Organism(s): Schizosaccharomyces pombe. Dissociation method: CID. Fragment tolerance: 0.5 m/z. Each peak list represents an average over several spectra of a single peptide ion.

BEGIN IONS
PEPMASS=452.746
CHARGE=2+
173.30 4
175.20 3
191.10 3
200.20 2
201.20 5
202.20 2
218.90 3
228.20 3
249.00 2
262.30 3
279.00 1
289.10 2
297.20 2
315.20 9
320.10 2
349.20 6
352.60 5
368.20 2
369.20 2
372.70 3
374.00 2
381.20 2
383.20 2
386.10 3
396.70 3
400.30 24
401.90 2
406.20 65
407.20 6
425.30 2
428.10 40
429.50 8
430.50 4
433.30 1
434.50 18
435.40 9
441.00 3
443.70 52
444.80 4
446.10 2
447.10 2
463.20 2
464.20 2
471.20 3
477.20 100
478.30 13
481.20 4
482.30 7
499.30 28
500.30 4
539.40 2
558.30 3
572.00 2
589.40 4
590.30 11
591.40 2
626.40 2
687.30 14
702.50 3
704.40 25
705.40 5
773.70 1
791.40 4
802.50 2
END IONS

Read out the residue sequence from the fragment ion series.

Precursor m/z 452.746, charge 2+, neutral mass 903.477 Da.

Reading the y ions from the C-terminus, with water plus a proton (19.018) as the start:
y1 175.20: +156.18 = R
y2 262.30: +87.10 = S
y3 349.20: +86.90 = S
y4 406.20: +57.00 = G
y5 477.20: +71.00 = A
y6 590.30: +113.10 = L/I
y7 704.40: +114.10 = N
y8 791.40: +87.00 = S
Whole peptide (MH+) minus the last y ion: 113.08 = L/I

Take a proton (1.007) as the start and read the b series from the N-terminus:
b2 201.20: +200.19 = a gap, perhaps A + E, or C + P, or L/I + S, or T + V
b3 315.20: +114.00 = N
b4 428.10: +112.90 = L/I
b5 499.30: +71.20 = A

The match is the peptide LSNIAGSSR. Its calculated mass is 903.477 Da. Telling L from I takes more than these masses.

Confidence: very high
Peaks accounted for:
| m/z | ion |
|---|---|
| 175.20 | y1 |
| 201.20 | b2 |
| 262.30 | y2 |
| 297.20 | b3-H2O |
| 315.20 | b3 |
| 349.20 | y3 |
| 400.30 | a4 |
| 406.20 | y4 |
| 407.20 | y4 isotope |
| 428.10 | b4 |
| 443.70 | parent-H2O(2+) |
| 477.20 | y5 |
| 478.30 | y5 isotope |
| 481.20 | b5-H2O |
| 482.30 | b5-NH3 |
| 499.30 | b5 |
| 500.30 | b5 isotope |
| 590.30 | y6 |
| 591.40 | y6 isotope |
| 687.30 | y7-NH3 |
| 704.40 | y7 |
| 705.40 | y7 isotope |
| 791.40 | y8 |